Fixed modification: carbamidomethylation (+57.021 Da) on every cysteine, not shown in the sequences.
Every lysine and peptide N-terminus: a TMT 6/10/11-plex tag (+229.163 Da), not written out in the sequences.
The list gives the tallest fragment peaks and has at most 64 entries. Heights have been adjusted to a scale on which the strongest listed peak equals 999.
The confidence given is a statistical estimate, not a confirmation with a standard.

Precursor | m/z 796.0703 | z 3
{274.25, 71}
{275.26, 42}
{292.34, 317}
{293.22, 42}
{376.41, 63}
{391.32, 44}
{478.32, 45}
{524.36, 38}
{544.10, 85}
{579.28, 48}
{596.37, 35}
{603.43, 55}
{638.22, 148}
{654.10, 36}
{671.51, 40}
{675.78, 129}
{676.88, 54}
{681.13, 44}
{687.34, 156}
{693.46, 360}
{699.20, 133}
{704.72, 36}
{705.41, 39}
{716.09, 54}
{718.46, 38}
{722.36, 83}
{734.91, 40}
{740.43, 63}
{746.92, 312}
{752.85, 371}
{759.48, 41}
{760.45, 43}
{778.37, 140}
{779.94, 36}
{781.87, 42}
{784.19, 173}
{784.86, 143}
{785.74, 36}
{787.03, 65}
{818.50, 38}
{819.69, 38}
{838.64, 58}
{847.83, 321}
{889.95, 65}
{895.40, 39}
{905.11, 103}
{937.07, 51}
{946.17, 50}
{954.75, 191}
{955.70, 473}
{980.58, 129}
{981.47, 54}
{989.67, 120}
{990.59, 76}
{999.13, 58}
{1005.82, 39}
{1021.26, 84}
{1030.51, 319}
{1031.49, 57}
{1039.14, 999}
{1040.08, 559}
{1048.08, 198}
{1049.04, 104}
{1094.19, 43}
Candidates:
#1 LFLSQAGTGSTCQINTSVCL, 0.99
Modified residues: only the fixed ones
Elemental formula: C98[13C]4H169N26[15N]O34S2
Monoisotopic mass: 2385.1871 Da
Cleavages seen: 5 of 19
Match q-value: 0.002
Precursor neutral mass: 2385.189 Da
Order not shown by the fragments: L1-L3, S4-I14, N15-T16, C19-L20
Explained peaks: 274.25 y2-18 | 292.34 y2 | 391.32 y3 | 478.32 y4 | 603.43 b3 | 638.22 b11-18^2 | 693.46 y6 | 847.83 b14^2 | 989.67 b17-18^2 | 1039.14 b18-18^2 | 1048.08 b18^2

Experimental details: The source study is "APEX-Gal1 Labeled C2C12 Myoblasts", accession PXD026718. This sample is of Mus musculus origin. Peptides were generated by digestion with trypsin. The mass spectrometer used was Orbitrap Fusion, with CID as the fragmentation method. Fragment m/z values are accurate only to about 0.5.